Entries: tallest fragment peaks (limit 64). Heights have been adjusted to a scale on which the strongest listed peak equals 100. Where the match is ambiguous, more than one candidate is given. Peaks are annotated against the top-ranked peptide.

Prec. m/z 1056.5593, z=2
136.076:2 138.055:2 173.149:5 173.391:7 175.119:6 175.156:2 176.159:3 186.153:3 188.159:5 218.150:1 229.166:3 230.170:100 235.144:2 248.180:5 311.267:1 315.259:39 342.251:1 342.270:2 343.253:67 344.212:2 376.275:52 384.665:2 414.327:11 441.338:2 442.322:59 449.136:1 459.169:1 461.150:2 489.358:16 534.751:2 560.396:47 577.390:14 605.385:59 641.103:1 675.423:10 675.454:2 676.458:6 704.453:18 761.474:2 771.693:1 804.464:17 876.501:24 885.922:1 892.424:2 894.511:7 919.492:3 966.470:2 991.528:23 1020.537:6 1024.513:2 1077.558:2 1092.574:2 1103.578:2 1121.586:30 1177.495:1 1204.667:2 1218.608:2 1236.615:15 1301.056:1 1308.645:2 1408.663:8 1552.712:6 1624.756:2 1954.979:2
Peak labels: y1 +K[TMT6plex] at 376.275, y2 +I at 489.358, y3 +A at 560.396, y4 +D at 675.423, y5 +E at 804.464, y6 +D at 919.492, y7 +T at 1020.537, y8 +T at 1121.586, y9 +D at 1236.615, y11 +GD at 1408.663, b1 +[TMT6plex]-I at 343.253, b2 +V at 442.322, b3 +Y at 605.385, b4 +V at 704.453, b5 +G at 761.474, b6 +D at 876.501, b7 +D at 991.528, b8 +T at 1092.574, b10 +TD at 1308.645, b12 +ED at 1552.712, y8-H2O at 1103.578, y9-H2O at 1218.608, a1 at 315.259, a2 at 414.327, a3 at 577.390, a4 at 676.458, TDED internal at 461.150, imm. Y at 136.076, cleaved tag at 230.170
Candidate: [TMT6plex]-IVYVGDDTTDEDAIK[TMT6plex] (firm)
Monoisotopic mass: 2111.1040 Da
Precursor error: +0.0 ppm
Intensity explained: 88%
Bonds covered: 14 of 14
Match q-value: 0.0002
Protein match: Trehalose 6-phosphate phosphatase (Tppl, Q9VM18)
Order not shown by the fragments: none

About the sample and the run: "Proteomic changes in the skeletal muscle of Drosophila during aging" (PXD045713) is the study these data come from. The analysed material came from Drosophila melanogaster. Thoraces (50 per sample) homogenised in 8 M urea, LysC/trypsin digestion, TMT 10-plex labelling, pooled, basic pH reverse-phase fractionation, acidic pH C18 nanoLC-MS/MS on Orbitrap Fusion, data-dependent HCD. Proteins were subjected to digestion with trypsin. Note that the data were acquired on Orbitrap Fusion with HCD fragmentation.